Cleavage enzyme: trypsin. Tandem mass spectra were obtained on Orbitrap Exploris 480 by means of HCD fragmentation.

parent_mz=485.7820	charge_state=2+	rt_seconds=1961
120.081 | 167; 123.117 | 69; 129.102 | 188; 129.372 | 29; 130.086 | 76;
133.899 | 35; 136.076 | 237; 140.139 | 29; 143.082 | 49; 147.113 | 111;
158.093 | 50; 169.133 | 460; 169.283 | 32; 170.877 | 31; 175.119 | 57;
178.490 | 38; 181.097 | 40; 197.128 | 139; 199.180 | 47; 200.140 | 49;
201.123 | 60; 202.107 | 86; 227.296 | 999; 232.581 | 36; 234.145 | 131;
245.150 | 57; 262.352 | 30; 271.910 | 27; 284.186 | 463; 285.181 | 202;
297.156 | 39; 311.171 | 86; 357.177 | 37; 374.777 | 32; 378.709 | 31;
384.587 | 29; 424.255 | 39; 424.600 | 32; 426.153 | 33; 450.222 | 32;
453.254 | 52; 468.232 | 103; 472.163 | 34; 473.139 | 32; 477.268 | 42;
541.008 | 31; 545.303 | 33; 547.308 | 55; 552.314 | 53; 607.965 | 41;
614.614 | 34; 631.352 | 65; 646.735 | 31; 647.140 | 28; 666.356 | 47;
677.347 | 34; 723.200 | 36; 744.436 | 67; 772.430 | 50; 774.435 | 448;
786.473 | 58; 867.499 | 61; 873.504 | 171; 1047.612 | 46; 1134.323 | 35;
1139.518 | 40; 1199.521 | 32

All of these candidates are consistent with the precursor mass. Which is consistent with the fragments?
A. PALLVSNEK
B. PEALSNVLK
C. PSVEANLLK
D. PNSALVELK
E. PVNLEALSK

Answer: E
Matched fragment ions of the b and y series: 2 for A, 2 for B, 3 for C, 2 for D and 8 for E.

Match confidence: 0.99
Matched peaks: 129.102 [y1-H2O] | 130.086 [y1-NH3] | 147.113 [y1] | 169.133 [a2] | 197.128 [b2] | 201.123 [y4-NH3 2+] | 234.145 [y2] | 311.171 [b3] | 357.177 [int(NLE)] | 424.255 [b4] | 477.268 [precursor-NH3 2+] | 547.308 [y5] | 774.435 [y7] | 873.504 [y8]